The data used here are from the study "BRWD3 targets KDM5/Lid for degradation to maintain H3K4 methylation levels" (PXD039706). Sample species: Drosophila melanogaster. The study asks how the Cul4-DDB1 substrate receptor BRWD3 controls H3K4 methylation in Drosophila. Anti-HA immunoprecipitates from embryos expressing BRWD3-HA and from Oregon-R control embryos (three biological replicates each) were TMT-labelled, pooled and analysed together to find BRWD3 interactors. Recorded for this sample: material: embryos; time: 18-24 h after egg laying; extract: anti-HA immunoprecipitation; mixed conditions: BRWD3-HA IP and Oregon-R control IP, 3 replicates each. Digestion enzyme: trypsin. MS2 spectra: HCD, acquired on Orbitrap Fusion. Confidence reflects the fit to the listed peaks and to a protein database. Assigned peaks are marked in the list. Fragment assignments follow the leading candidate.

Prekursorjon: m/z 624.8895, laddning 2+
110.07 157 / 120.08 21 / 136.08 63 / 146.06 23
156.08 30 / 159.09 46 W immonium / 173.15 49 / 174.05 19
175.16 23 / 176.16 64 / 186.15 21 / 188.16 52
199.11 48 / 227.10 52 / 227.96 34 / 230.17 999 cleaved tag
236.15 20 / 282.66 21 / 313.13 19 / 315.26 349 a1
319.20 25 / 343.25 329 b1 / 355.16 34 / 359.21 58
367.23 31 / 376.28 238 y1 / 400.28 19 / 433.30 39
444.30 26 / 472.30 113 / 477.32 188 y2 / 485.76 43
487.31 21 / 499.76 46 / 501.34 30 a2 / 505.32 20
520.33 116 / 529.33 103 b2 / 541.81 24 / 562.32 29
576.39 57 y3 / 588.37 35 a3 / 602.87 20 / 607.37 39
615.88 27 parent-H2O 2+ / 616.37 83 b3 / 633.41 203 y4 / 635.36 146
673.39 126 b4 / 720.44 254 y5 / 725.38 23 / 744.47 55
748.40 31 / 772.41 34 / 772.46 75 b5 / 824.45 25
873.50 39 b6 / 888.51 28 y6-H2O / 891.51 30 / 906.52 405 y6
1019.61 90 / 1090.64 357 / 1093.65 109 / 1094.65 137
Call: [TMT6plex]-IWSGVTK[TMT6plex] 99%
Molecular formula: C53[13C]8H99N11[15N]2O14
Monoisotopic mass: 1247.7644 Da
Precursor mass error: +0.1 ppm
Stretches of unproven order: none